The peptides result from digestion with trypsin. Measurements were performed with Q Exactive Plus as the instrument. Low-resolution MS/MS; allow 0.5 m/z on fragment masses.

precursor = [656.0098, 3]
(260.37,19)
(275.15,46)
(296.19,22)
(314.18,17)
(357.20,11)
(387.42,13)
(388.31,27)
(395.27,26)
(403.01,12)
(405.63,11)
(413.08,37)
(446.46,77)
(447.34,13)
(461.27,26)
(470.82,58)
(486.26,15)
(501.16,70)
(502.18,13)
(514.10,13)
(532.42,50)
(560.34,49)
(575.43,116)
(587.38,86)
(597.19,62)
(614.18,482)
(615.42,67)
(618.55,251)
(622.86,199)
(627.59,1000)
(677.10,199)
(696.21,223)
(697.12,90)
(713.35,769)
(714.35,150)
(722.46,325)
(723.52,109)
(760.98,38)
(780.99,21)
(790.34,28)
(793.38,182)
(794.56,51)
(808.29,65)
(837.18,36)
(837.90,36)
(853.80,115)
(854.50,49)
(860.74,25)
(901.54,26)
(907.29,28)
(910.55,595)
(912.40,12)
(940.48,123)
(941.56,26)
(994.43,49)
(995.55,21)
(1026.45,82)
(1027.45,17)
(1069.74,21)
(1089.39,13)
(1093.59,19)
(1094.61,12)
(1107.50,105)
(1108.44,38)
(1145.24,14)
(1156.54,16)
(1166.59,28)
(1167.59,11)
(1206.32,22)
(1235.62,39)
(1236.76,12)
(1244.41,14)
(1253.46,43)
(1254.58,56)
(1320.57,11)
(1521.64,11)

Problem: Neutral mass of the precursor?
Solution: By the relation M = (m/z − 1.00728) × 3, M is 1965.008 Da.

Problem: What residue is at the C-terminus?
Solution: Lysine (K)

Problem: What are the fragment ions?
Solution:
y4	575.43
y5	722.46
y6	793.38
y7	940.48
y7++	470.82
y10	1253.46
y10++	627.59
y11++	677.10
b2	275.15
b4	501.16
b6	713.35
b9	1026.45
b10++	587.38
b11++	622.86
b13++	760.98
b14++	853.80
b15++	910.55
y10-H2O	1235.62
y10-H2O++	618.55
y13-H2O++	780.99
b5-NH3	597.19
b15-H2O++	901.54
b5 or b11-H2O++	614.18
b12++ or b6-NH3	696.21
b4 isotope	502.18
b6 isotope	714.35
y5 isotope	723.52
y6 isotope	794.56
y7 isotope	941.56
b9 isotope	1027.45
y10-H2O isotope	1236.76

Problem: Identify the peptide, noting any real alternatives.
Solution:
1. NC[+57.0215]LLLVPSEFAFEWIK (99%)

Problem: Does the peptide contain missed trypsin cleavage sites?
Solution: It has none.

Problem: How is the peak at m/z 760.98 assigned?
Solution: For m/z 760.98, the assignment is b13++: the first 13 residues (NCLLLVPSEFAFE), charge 2+.

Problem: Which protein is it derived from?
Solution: Replication initiation factor RepA (repA, Q84BM6), residues 302 to 317.

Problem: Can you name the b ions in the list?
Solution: b2, b4, b6, b9, b10, b11, b13, b14 and b15.